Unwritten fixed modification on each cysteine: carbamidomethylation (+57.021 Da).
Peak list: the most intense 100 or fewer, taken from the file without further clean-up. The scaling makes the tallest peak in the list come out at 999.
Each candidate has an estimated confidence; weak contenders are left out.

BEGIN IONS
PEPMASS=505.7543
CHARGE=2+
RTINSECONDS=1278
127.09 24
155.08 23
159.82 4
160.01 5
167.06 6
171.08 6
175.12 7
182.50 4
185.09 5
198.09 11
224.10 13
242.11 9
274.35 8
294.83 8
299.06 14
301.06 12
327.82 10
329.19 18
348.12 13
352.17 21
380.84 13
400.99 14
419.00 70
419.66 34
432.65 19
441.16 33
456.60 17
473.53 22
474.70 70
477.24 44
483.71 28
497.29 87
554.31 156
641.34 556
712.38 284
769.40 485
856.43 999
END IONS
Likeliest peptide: GPSGASGPAGPR [near certain]
PTMs: none
Monoisotopic mass: 1009.4941 Da
Precursor mass error: -0.1 ppm
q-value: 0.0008
From protein: Collagen alpha-1(I) chain (COL1A1, P02452)
Neutral mass: 1009.494 Da
Cleavage: one end was not made by the enzyme
Residues whose order the peaks leave open: P8-A9, G10-P11
Fragment ions:
y1: 175.12
y3: 329.19
y5: 497.29
y6: 554.31
y7: 641.34
y8: 712.38
y9: 769.40
y10: 856.43
y11^2: 477.24
b2: 155.08
b3: 242.11
b3-18: 224.10
b5-18: 352.17
a2: 127.09
int(PS): 185.09

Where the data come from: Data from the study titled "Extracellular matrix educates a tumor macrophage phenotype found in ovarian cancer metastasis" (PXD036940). Organism of origin: Homo sapiens. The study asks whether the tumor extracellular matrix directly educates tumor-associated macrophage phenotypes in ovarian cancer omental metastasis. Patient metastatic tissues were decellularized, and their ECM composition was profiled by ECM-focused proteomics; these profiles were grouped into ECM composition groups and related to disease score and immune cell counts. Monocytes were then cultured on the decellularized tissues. Conditions of this sample: clinical group: ovarian cancer metastasis; extract: ECM enrichment, urea solubilization, trypsin digest. Digested with trypsin. The instrument in this experiment was Q Exactive.